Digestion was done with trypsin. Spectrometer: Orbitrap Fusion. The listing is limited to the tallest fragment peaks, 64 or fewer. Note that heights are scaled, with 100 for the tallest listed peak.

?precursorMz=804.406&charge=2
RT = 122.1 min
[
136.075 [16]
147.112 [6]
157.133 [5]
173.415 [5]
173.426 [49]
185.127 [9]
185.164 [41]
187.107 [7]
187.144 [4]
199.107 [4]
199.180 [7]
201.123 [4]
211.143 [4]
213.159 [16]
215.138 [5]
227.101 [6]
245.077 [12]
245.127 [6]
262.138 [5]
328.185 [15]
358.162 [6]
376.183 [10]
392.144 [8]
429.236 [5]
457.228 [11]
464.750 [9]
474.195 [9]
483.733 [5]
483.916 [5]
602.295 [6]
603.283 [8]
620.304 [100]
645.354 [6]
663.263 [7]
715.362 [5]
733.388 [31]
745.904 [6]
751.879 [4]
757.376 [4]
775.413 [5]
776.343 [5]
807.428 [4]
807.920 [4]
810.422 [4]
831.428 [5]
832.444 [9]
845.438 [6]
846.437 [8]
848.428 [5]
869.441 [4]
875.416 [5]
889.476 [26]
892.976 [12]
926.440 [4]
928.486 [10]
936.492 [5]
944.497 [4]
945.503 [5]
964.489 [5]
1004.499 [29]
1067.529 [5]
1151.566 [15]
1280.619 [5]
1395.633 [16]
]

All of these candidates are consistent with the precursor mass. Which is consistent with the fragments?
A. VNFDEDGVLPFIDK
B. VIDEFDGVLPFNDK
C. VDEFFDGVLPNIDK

Answer: B
Ion types: b and y; matched: 2 for A, 16 for B and 2 for C.

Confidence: highly likely
What each peak is: 147.112 y1; 185.164 a2; 211.143 internal LP; 213.159 b2; 245.077 internal DE; 245.127 internal PF; 262.138 y2; 328.185 b3; 358.162 internal IDE; 376.183 y3; 392.144 internal DEF; 429.236 a4; 457.228 b4; 474.195 internal PFND; 602.295 y5-H2O; 603.283 y5-NH3; 620.304 y5; 733.388 y6; 776.343 b7; 832.444 y7; 875.416 b8; 889.476 y8; 1004.499 y9; 1067.529 b10-H2O; 1151.566 y10; 1280.619 y11; 1395.633 y12